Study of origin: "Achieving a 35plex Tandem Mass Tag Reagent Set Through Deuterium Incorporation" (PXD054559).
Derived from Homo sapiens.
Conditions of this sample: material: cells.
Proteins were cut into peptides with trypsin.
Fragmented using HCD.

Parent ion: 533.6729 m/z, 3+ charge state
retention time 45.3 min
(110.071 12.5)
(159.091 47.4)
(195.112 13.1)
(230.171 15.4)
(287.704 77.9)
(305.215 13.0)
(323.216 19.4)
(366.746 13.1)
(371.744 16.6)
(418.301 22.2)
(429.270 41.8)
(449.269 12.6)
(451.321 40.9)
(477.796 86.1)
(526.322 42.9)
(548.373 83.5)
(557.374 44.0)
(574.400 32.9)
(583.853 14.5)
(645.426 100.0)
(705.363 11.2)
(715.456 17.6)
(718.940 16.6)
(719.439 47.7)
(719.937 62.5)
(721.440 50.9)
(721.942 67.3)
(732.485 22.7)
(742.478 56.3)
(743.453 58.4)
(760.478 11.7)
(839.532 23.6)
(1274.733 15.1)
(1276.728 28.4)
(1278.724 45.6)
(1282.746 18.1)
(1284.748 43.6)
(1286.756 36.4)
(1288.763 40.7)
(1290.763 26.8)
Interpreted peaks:
- y1 +K[TMTpro], 451.321
- y2 +P, 548.373
- y3 +P, 645.426
- y3²⁺, 323.216
- y4 +P, 742.478
- y4²⁺, 371.744
- y5 +P, 839.532
- b1 +[TMTpro]-L, 418.301
- b2 +R, 574.400
- b2²⁺, 287.704
- b3 +W, 760.478
- b4²⁺ +P, 429.270
- b5²⁺ +P, 477.796
- b6²⁺ +P, 526.322
- b2-NH3, 557.374
- b3-NH3, 743.453
- a3, 732.485
- int. PP, 195.112
- Imm-W, 159.091
- cleaved tag, 305.215
Rank 1: [TMTpro]-LRWPPPPK[TMTpro], 0.99
Modified residues: a TMTpro tag on the N-terminus and a TMTpro tag on K8; Calculated mass: 1597.9954 Da; Precursor error: +0.9 ppm; Backbone bonds with an ion: 7 of 7; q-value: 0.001; Source protein: Sentrin-specific protease 3 (SENP3, Q9H4L4); Location: 32-39; Taxon: Homo sapiens; Precursor neutral mass: 1597.997 Da